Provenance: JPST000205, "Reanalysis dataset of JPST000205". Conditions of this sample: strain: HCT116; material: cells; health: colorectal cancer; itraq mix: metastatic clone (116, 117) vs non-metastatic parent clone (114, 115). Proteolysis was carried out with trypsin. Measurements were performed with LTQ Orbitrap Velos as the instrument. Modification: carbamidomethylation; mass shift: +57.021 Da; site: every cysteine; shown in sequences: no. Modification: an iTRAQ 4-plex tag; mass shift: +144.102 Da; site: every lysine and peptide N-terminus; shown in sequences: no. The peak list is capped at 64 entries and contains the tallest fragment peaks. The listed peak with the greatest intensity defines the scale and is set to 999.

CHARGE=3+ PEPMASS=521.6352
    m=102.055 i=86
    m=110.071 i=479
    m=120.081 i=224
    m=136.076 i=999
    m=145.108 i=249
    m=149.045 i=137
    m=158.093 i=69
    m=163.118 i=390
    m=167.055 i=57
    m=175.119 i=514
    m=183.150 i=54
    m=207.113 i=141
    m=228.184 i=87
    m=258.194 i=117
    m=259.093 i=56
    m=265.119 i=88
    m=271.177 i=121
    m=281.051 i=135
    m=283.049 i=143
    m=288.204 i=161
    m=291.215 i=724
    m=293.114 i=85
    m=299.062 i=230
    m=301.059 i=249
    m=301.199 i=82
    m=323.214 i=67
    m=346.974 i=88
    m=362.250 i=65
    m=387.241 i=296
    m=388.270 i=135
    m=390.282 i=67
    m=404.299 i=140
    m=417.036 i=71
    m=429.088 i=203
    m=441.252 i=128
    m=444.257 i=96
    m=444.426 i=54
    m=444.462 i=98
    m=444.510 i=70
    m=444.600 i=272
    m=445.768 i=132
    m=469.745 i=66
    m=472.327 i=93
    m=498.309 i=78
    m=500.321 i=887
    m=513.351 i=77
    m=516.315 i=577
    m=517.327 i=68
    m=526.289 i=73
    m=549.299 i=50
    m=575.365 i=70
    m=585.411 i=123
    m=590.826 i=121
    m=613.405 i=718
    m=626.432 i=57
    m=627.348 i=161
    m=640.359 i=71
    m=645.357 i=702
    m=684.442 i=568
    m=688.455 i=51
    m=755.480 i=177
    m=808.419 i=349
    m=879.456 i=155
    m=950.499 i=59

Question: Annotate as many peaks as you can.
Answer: {"y1 +R": 175.119, "y2 +I": 288.204, "y4 +EV": 516.315, "y5 +E": 645.357, "y6 +Y": 808.419, "y7 +A": 879.456, "y8 +A": 950.499, "b1 +L": 258.194, "b2 +E": 387.241, "b3 +L": 500.321, "b4 +L": 613.405, "b5 +A": 684.442, "b6 +A": 755.480, "y1-NH3": 158.093, "y2-NH3": 271.177, "y4-H2O": 498.309, "y5-H2O": 627.348, "a3": 472.327, "a4": 585.411, "internal-EE": 259.093, "internal-YE-CO": 265.119, "internal-YE": 293.114, "immonium E": 102.055, "immonium Y": 136.076, "tag ion": 145.108, "y4 13C": 517.327}

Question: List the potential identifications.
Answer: {"LELLAAYEEVIR": "almost certain"}

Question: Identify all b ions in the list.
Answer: b1, b2, b3, b4, b5 and b6.

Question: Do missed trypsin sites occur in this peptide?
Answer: Missed sites: 0.

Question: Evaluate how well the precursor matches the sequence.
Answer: Error 0.0 ppm vs. calculated m/z 521.6352.

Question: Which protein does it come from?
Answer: Drebrin (DBN1, Q16643), residues 11 to 22.